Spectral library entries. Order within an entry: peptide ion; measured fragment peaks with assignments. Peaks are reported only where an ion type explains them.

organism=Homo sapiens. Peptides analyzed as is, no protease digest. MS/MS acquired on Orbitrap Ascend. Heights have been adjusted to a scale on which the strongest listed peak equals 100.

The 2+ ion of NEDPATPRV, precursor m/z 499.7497
216.098,"10" "a2"
226.082,"8" "b2-18"
227.067,"6" "b2-17"
244.093,"11" "b2"
341.109,"2" "b3-18"
342.092,"3" "b3-17"
354.214,"2" "y3-17"
359.120,"6" "b3"
371.241,"6" "y3"
472.289,"5" "y4"
543.325,"5" "y5"
640.379,"100" "y6"
755.407,"20" "y7"
ID confidence: 0.99

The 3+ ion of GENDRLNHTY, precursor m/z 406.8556
110.071,"30" "imm H"
136.076,"30" "imm Y"
159.076,"45" "a2"
182.082,"19" "y1"
187.071,"14" "b2"
283.129,"33" "y2"
386.180,"11" "int. NDR"
402.178,"8" "y3-18"
459.722,"11" "y7^2"
534.226,"8" "y4"
1014.474,"100" "y8-18"
1032.489,"64" "y8"
1143.520,"18" "y9-18"
ID confidence: 0.99

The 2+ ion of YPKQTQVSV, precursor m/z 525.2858
118.086,"10" "y1"
136.076,"66" "imm Y"
187.108,"20" "y2-18"
205.118,"94" "y2"
233.128,"7" "a2"
373.697,"11" "b6^2"
443.753,"11" "y8^2"
618.324,"6" "b5"
682.391,"12" "int. PKQTQV"
728.369,"14" "b6-18"
746.385,"58" "b6"
789.448,"9" "y7"
817.456,"25" "a7"
828.431,"26" "b7-17"
845.454,"100" "b7"
886.502,"13" "y8"
915.460,"10" "b8-17"
932.488,"16" "b8"
ID confidence: 0.99

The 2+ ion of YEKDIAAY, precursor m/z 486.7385
136.076,"83" "imm Y"
182.081,"100" "y1"
201.124,"15" "int. DI-28"
229.118,"4" "int. DI"
253.118,"34" "y2"
265.118,"18" "a2"
293.114,"9" "b2"
300.156,"6" "int. DIA"
371.192,"6" "int. DIAA"
428.250,"15" "int. KDIA"
518.224,"4" "b4-18"
536.235,"16" "b4"
621.324,"14" "a5"
649.321,"12" "b5"
680.362,"24" "y6"
692.364,"36" "a6"
702.347,"8" "b6-18"
720.357,"53" "b6"
763.401,"17" "a7"
773.383,"9" "b7-18"
791.394,"53" "b7"
809.402,"12" "y7"
ID confidence: 0.99

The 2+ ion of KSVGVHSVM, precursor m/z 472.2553
110.071,"24" "imm H"
150.058,"11" "y1"
159.113,"17" "int. SV-28"
187.108,"5" "int. SV"
216.135,"5" "b2"
225.099,"7" "int. HS"
249.127,"11" "y2"
315.203,"5" "b3"
324.167,"4" "int. VHS"
339.190,"46" "b7-18^2"
339.682,"12" "b7-17^2"
381.189,"4" "int. GVHS"
397.731,"8" "b8^2"
455.209,"9" "y4-18"
590.342,"5" "b6-18"
591.332,"15" "b6-17"
608.350,"50" "b6"
629.308,"7" "y6"
677.375,"23" "b7-18"
695.385,"100" "b7"
728.376,"11" "y7"
766.457,"26" "a8"
776.442,"38" "b8-18"
794.453,"8" "b8"
797.400,"12" "y8-18"
815.409,"42" "y8"
943.499,"91" "precursor"
ID confidence: 0.99